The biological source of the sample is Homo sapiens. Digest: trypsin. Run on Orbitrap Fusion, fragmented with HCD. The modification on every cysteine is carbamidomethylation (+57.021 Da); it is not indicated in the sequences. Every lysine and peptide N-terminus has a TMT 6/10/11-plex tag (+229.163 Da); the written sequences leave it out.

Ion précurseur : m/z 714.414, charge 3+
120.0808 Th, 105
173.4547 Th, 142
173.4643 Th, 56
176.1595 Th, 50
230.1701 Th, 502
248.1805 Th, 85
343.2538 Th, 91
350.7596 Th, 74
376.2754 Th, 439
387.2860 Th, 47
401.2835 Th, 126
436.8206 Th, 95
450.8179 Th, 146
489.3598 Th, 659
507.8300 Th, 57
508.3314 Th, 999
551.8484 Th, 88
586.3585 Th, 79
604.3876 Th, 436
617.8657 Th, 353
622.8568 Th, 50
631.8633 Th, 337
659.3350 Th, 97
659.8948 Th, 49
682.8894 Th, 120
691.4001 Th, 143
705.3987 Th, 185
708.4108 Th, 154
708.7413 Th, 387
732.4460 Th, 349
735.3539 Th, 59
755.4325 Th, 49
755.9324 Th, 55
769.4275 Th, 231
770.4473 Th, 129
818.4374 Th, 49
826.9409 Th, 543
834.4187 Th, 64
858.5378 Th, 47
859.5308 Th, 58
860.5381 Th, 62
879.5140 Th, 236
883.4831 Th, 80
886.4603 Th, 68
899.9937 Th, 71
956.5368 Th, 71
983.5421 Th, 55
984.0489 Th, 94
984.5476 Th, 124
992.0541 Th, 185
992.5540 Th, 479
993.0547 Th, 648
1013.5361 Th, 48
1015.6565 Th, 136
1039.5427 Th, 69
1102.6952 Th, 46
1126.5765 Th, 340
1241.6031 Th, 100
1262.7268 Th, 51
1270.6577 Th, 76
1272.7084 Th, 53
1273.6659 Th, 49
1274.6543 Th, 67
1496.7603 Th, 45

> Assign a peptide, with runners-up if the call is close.
1) LKTVDSCFQDLK: confident

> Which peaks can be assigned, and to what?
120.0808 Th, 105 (immonium F)
173.4547 Th, 142 (unassigned)
173.4643 Th, 56 (unassigned)
176.1595 Th, 50 (unassigned)
230.1701 Th, 502 (tag ion)
248.1805 Th, 85 (unassigned)
343.2538 Th, 91 (b1)
350.7596 Th, 74 (b2(2+))
376.2754 Th, 439 (y1)
387.2860 Th, 47 (unassigned)
401.2835 Th, 126 (b3(2+))
436.8206 Th, 95 (unassigned)
450.8179 Th, 146 (b4(2+))
489.3598 Th, 659 (y2)
507.8300 Th, 57 (unassigned)
508.3314 Th, 999 (b5(2+))
551.8484 Th, 88 (b6(2+))
586.3585 Th, 79 (unassigned)
604.3876 Th, 436 (y3)
617.8657 Th, 353 (unassigned)
622.8568 Th, 50 (b7-18(2+))
631.8633 Th, 337 (b7(2+))
659.3350 Th, 97 (unassigned)
659.8948 Th, 49 (unassigned)
682.8894 Th, 120 (unassigned)
691.4001 Th, 143 (unassigned)
705.3987 Th, 185 (b8(2+))
708.4108 Th, 154 (p-18(3+))
708.7413 Th, 387 (p-17(3+))
732.4460 Th, 349 (y4)
735.3539 Th, 59 (unassigned)
755.4325 Th, 49 (unassigned)
755.9324 Th, 55 (unassigned)
769.4275 Th, 231 (b9(2+))
770.4473 Th, 129 (unassigned)
818.4374 Th, 49 (unassigned)
826.9409 Th, 543 (b10(2+))
834.4187 Th, 64 (unassigned)
858.5378 Th, 47 (unassigned)
859.5308 Th, 58 (unassigned)
860.5381 Th, 62 (unassigned)
879.5140 Th, 236 (y5)
883.4831 Th, 80 (b11(2+))
886.4603 Th, 68 (unassigned)
899.9937 Th, 71 (y11(2+))
956.5368 Th, 71 (unassigned)
983.5421 Th, 55 (unassigned)
984.0489 Th, 94 (unassigned)
984.5476 Th, 124 (unassigned)
992.0541 Th, 185 (unassigned)
992.5540 Th, 479 (unassigned)
993.0547 Th, 648 (unassigned)
1013.5361 Th, 48 (unassigned)
1015.6565 Th, 136 (b5)
1039.5427 Th, 69 (y6)
1102.6952 Th, 46 (b6)
1126.5765 Th, 340 (y7)
1241.6031 Th, 100 (y8)
1262.7268 Th, 51 (b7)
1270.6577 Th, 76 (unassigned)
1272.7084 Th, 53 (unassigned)
1273.6659 Th, 49 (unassigned)
1274.6543 Th, 67 (unassigned)
1496.7603 Th, 45 (unassigned)

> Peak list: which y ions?
y1, y2, y3, y4, y5, y6, y7, y8 and y11.

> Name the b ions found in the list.
b1, b2, b3, b4, b5, b6, b7, b8, b9, b10 and b11.

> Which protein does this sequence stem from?
Leucine zipper transcription factor-like protein 1 (LZTFL1, Q9NQ48), residues 29 to 40.